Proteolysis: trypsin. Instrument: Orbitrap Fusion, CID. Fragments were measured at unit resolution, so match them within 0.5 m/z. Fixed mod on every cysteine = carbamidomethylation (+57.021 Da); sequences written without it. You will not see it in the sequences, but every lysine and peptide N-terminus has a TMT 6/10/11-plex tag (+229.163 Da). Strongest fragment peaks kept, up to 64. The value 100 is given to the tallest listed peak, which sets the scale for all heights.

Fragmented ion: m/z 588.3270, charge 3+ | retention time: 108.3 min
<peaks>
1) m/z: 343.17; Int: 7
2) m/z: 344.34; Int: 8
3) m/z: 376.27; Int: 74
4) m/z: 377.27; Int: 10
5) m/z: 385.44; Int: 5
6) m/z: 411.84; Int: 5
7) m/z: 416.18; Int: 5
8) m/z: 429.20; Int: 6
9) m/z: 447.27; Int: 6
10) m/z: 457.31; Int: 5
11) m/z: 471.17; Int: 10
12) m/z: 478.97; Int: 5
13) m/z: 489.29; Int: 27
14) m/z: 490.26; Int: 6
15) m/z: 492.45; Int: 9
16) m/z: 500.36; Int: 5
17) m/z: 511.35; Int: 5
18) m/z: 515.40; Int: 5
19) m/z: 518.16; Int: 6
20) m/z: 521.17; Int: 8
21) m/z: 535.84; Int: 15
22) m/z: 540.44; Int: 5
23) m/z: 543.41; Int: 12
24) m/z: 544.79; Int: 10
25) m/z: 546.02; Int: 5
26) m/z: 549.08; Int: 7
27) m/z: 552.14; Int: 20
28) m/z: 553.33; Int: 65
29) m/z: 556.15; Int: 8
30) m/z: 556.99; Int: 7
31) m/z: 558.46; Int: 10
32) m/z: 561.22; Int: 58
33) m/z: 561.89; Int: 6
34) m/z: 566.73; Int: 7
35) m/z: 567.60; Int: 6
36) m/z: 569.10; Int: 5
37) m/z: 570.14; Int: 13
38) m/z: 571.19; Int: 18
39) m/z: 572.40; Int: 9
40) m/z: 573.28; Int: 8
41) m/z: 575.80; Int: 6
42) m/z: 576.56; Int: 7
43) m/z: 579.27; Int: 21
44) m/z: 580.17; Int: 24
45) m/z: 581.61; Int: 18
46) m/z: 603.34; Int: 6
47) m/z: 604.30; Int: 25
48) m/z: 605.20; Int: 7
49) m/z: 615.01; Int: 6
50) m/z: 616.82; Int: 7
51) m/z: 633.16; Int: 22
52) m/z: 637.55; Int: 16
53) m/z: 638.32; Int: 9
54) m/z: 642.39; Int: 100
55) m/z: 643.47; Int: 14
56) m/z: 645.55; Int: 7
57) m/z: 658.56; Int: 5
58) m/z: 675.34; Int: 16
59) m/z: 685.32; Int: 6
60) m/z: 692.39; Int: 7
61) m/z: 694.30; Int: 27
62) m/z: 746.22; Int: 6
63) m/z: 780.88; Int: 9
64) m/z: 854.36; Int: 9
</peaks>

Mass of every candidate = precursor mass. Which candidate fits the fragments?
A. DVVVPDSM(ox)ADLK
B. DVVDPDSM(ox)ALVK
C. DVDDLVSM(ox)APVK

A. Match counts for b and y ions: 9 for A, 5 for B and 5 for C.

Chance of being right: 99%
Labelled peaks: [(642.39, "b4"), (376.27, "y1"), (561.22, "y8++"), (694.30, "b11++"), (489.29, "y2"), (604.30, "y3"), (580.17, "b9++"), (675.34, "y4"), (535.84, "b8-H2O++"), (643.47, "b4 iso1"), (543.41, "b3"), (544.79, "b8++"), (377.27, "y1 iso1"), (854.36, "b6"), (605.20, "y3 iso1"), (490.26, "y2 iso1"), (515.40, "a3")]